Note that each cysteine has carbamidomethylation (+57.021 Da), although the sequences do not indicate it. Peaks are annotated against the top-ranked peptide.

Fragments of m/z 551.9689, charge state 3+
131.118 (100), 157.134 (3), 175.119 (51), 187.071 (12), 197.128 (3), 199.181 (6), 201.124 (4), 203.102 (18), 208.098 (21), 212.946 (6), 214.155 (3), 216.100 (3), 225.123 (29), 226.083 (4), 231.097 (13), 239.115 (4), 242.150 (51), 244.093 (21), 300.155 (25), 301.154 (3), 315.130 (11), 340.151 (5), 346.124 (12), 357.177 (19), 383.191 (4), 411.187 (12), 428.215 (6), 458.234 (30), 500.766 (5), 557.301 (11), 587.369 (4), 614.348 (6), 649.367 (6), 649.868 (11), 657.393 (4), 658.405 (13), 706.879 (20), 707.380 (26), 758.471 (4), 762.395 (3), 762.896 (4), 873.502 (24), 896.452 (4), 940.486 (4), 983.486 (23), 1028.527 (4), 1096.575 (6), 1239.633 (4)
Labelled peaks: y(1)+ +R at 175.119; y(4)+ +PGE at 458.234; y(9)++ at 500.766; y(10)++ +I at 557.301; y(12)++ +AI at 649.367; y(13)++ +D at 706.879; b(2)+ +LQ at 242.150; b(3)+ +D at 357.177; b(4)+ +A at 428.215; y(8)-NH3+ at 896.452; y(9)-NH3+ at 983.486; y(10)-NH3+ at 1096.575; y(14)-NH3++ at 762.395; b(2)-NH3+ at 225.123; b(3)-NH3+ at 340.151; b(4)-NH3+ at 411.187; a(2)+ at 214.155; internal DA at 187.071; internal IS at 201.124; internal QD at 244.093; internal DAI at 300.155; internal QDA at 315.130; y(13)++ M+1 at 707.380; y(14)-NH3++ M+1 at 762.896
Sequence: LQDAIISGELRPGER
Estimated probability: 0.99
PTMs: none; Chemical formula: C70H120N22O24; Calculated mass: 1652.8846 Da; Explained intensity: 58%; Residues the ladder does not order: L1-Q2, S7-R11, P12-E14

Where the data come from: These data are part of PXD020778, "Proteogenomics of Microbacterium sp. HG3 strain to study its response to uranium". In terms of species, the sample is from Microbacterium sp. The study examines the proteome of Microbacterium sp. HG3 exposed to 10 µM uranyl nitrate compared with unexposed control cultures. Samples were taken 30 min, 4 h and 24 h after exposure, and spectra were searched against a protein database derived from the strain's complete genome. Sample details: strain: HG3. Digestion protease: trypsin. Note that the instrument was Q Exactive HF.